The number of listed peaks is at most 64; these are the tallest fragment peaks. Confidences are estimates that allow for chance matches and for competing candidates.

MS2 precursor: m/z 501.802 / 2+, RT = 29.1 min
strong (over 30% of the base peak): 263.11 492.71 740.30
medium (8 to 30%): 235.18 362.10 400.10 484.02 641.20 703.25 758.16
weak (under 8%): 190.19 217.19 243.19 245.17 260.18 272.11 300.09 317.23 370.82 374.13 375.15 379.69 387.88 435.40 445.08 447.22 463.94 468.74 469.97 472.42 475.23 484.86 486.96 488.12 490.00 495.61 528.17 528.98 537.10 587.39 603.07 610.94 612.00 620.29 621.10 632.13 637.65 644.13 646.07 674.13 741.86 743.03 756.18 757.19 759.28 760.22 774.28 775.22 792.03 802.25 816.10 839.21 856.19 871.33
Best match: YVVIQPGVK
ID confidence: very high, 99%
Modified residues: none; Chemical formula: C48H79N11O12; Calculated mass: 1001.5910 Da; Explained intensity: 63%; Cleavages seen: 4 of 8; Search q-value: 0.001; Order not fixed by the main ion series: Y1-V2, P6-K9
Matched peaks: 235.18: a(2)+ | 245.17: b(2)-H2O+ | 263.11: b(2)+ | 362.10: b(3)+ | 400.10: y(4)+ | 475.23: b(4)+ | 492.71: p-H2O++ | 528.17: y(5)+ | 528.98: y(5)+ isotope | 603.07: b(5)+ | 641.20: y(6)+ | 740.30: y(7)+

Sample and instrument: Peptides were generated by digestion with trypsin. Instrument: Orbitrap Fusion Lumos; fragmentation: CID. Low-resolution MS/MS; allow 0.5 m/z on fragment masses.